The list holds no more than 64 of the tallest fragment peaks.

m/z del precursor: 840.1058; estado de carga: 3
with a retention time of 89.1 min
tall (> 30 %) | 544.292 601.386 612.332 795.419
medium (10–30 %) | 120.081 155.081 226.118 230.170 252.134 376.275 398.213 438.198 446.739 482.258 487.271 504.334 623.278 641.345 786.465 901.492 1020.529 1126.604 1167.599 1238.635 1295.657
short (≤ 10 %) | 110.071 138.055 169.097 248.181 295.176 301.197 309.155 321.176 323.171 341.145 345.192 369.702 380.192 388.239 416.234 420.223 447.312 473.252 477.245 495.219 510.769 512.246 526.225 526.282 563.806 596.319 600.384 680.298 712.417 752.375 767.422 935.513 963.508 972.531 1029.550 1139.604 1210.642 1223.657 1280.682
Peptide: [+229.1629]-GEAGPPGPAGFAGPPGADGQPGAK[+229.1629] - confident, 99%
Mods: a TMT 6/10/11-plex tag on the N-terminus and a TMT 6/10/11-plex tag on K24 | Chemical formula: C106[13C]8H174N28[15N]2O34 | Precursor error: -2.5 ppm | Share of listed intensity explained: 83% | Cleavages seen: 19 of 23 | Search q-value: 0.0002 | Protein's organism: Mus musculus | Observed mass: 2517.296 Da
Fragment assignments: {"y1": 376.275, "y2": 447.312, "y3": 504.334, "y4": 601.386, "y4(2+)": 301.197, "y6": 786.465, "y7": 901.492, "y8": 972.531, "y9": 1029.550, "y10": 1126.604, "y10(2+)": 563.806, "y11": 1223.657, "y11(2+)": 612.332, "y12": 1280.682, "b2": 416.234, "b3": 487.271, "b4": 544.292, "b5": 641.345, "b7": 795.419, "b9": 963.508, "b10": 1020.529, "b11": 1167.599, "b12": 1238.635, "b13": 1295.657, "y5-NH3": 712.417, "b4-H2O": 526.282, "a2": 388.239, "a7": 767.422, "a9": 935.513, "a11": 1139.604, "a12": 1210.642, "int(GP)": 155.081, "int(PA)": 169.097, "int(QP)": 226.118, "int(GPP)": 252.134, "int(GPPG)": 309.155, "int(AGPP)": 323.171, "int(PGAD)": 341.145, "int(PGPAG)": 380.192, "int(PPGPA)": 420.223, "int(PPGAD)": 438.198, "int(PPGPAG)": 477.245, "int(PPGADG)": 495.219, "int(PGADGQ)": 526.225, "imm F": 120.081, "tag ion": 230.170}

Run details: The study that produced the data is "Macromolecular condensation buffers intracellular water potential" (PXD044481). Material from Mus musculus was analysed. The protein sample was treated with trypsin for digestion. Instrument: Q Exactive; fragmentation: HCD.